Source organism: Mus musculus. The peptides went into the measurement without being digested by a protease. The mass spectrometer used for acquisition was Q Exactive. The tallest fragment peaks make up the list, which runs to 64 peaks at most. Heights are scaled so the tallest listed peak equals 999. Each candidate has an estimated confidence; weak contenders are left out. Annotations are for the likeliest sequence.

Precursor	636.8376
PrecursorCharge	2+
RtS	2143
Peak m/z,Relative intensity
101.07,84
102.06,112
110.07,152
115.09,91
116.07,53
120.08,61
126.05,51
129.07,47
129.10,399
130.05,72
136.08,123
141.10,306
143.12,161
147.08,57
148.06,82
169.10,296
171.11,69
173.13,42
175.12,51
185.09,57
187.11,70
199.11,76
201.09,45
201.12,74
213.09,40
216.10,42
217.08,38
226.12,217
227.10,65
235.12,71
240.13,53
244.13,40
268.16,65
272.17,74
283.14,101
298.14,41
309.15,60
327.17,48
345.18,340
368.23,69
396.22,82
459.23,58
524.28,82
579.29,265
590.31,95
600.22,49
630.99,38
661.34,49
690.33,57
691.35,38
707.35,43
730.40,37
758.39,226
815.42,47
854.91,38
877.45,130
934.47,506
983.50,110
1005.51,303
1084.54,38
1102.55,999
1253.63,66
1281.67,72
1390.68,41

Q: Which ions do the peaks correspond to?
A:
m/z 345.18: y3 +PQT
m/z 579.29: y5 +PH
m/z 707.35: y6 +Q
m/z 877.45: y8 +GI
m/z 934.47: y9 +G
m/z 1005.51: y10 +A
m/z 1102.55: y11 +P
m/z 171.11: b2 +GL
m/z 268.16: b3 +P
m/z 396.22: b5 +AG
m/z 102.06: y1-H2O
m/z 327.17: y3-H2O
m/z 690.33: y6-NH3
m/z 459.23: y9-NH3++
m/z 1084.54: y11-H2O
m/z 143.12: a2
m/z 368.23: a5
m/z 129.07: AG internal
m/z 141.10: PA-CO internal
m/z 169.10: PA internal
m/z 226.12: QP internal
m/z 235.12: PH internal
m/z 283.14: PAGG internal
m/z 524.28: PAGGIQ internal
m/z 101.07: Imm-Q
m/z 110.07: Imm-H

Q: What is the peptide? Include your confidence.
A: GLPAGGIQPHPQT (0.99)

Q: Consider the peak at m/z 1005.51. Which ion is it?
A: m/z 1005.51 corresponds to y10, i.e. the last 10 residues (AGGIQPHPQT), charge 1+.

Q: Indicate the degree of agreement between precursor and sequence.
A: Error -1.2 ppm vs. calculated m/z 636.8384.